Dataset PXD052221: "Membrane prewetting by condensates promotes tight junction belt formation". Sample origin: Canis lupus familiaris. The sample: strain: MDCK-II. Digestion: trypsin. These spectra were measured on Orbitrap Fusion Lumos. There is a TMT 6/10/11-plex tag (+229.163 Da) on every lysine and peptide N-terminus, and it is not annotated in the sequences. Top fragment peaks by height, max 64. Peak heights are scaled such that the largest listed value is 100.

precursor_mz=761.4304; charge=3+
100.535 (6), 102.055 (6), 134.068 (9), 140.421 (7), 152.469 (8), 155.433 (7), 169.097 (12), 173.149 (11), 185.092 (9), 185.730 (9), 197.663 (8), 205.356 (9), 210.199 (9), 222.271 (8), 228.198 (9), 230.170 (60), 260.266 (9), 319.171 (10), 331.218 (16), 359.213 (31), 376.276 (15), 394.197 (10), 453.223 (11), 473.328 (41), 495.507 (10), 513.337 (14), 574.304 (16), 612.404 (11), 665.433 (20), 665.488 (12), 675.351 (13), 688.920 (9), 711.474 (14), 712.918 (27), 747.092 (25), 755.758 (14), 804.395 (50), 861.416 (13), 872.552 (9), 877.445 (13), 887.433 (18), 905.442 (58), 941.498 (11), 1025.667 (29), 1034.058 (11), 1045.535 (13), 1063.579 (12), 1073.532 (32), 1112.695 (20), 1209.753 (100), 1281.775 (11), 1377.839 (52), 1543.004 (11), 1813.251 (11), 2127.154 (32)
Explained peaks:
mz,ion
376.28,y1 +K
473.33,y2 +P
1025.67,y7
513.34,y7²⁺
1112.70,y8 +S
1209.75,y9 +P
1377.84,y11 +PA
359.21,b1 +E
574.30,b3 +TN
675.35,b4 +T
804.40,b5 +E
905.44,b6 +T
1073.53,b8 +PA
612.40,y3-NH3
711.47,y4-NH3
887.43,b6-H2O
331.22,a1
877.45,a6
1045.54,a8
755.76,precursor-NH3³⁺
169.10,internal PA
185.09,internal PS
102.06,imm E
230.17,cleaved tag
Best candidate: ETNTETPAPSPTVVRPK (confidence 0.99)
Modified residues: only the fixed ones | Mass error: +0.4 ppm | Precursor neutral mass: 2281.269 Da